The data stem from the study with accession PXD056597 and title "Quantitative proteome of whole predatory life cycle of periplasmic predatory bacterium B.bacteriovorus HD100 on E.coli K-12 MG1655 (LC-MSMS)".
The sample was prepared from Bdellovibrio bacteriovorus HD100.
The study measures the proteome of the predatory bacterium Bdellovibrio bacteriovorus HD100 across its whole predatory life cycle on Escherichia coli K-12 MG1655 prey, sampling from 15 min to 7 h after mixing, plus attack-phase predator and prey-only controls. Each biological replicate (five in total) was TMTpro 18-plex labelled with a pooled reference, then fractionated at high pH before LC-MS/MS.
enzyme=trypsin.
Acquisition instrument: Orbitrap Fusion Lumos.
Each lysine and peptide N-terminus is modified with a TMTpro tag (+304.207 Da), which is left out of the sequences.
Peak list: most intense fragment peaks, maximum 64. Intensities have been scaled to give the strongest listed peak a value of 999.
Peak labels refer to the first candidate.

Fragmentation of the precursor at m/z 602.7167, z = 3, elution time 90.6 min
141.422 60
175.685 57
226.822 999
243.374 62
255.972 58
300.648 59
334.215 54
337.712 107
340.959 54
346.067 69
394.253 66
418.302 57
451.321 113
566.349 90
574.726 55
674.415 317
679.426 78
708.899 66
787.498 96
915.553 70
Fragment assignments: [(451.32, "y1"), (566.35, "y2"), (679.43, "y3"), (418.30, "b1"), (674.42, "b4"), (787.50, "b5"), (915.55, "b6")]
Top hit: INAALQVILDK
Certainty: 99%
PTMs: only the fixed ones | Chemical formula: C70[13C]14H146N16[15N]4O22 | Theoretical neutral mass: 1805.1272 Da | Precursor mass error: +0.6 ppm | Intensity explained: 32% | Bond coverage: 7 of 10 | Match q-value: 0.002 | Protein match: Band 7 protein (Bd2304, Q6MKS9) | Stretches of unproven order: N2-A4, V7-I8